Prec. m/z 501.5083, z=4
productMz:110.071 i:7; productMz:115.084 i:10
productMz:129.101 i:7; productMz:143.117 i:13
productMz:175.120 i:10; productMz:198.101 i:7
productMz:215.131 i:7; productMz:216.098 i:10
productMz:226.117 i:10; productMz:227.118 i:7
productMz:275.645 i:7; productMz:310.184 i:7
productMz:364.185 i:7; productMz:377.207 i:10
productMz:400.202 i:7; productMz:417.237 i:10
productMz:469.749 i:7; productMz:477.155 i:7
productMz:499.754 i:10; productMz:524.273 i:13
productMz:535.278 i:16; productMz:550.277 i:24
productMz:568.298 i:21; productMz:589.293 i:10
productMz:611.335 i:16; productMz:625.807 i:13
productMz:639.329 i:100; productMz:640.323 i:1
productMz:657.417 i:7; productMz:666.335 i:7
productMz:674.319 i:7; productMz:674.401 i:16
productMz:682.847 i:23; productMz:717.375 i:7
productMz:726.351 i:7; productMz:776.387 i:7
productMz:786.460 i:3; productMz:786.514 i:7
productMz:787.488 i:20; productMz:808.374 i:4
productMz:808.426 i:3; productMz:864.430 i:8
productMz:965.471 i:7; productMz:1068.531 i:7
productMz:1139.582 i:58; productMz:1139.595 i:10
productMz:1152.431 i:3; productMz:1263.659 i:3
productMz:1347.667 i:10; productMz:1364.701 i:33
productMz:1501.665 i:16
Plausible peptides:
* RFYTAPQAAGTIHGDLER, probability 0.90
Elemental formula: C88H135N27O27; Calculated monoisotopic mass: 2002.0021 Da; Precursor mass error: +1.0 ppm; Cleavages seen: 7 of 17; Neutral mass: 2002.004 Da; Order not shown by the fragments: R1-T4, P6-Q7, A9-I12, G14-E17
Matched peaks: 110.071 -> imm(H), 175.120 -> y(1), 226.117 -> PQ internal, 275.645 -> b(4)-H2O++, 550.277 -> b(4)-H2O, 568.298 -> b(4), 589.293 -> y(5), 625.807 -> y(12)-NH3++, 639.329 -> b(5), 682.847 -> y(13)++, 726.351 -> y(6), 864.430 -> b(7), 1068.531 -> y(10), 1139.582 -> y(11), 1347.667 -> y(13)-NH3, 1364.701 -> y(13)

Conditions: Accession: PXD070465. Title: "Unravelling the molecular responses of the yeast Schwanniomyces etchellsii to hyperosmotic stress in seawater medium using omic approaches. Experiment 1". Sample details: organism: Schwanniomyces etchellsii; strain: CECT 11406; material: yeast cells. Digestion protease: trypsin. Measured on TripleTOF 6600+.